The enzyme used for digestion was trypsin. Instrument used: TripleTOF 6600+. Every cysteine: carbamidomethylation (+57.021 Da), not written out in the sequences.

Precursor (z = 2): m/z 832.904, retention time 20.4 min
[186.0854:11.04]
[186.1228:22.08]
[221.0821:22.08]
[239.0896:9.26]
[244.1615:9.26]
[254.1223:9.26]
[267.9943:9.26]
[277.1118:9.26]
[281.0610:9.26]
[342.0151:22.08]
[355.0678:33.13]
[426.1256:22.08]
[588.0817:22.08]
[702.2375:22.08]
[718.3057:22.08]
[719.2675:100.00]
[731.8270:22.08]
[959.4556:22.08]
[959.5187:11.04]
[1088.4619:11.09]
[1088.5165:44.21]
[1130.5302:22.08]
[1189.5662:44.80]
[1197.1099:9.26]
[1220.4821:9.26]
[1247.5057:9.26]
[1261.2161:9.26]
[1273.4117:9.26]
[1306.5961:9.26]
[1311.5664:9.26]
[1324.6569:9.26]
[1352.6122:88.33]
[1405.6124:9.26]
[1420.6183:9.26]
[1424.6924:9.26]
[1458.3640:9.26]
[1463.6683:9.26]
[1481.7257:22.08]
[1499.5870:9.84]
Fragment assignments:
  244.1615 y2
  731.8270 y13-H2O++
  959.4556 y9
  1088.4619 b10-H2O
  1088.5165 y10
  1189.5662 y11
  1352.6122 y12
  1463.6683 y13-NH3
Top hit: ALQYTEDGDILDSPK (fairly high, 90%)
Mods: none
Calculated mass: 1663.7941 Da
Measured neutral mass: 1663.793 Da
Order not shown by the fragments: A1-Q3, D7-S13, P14-K15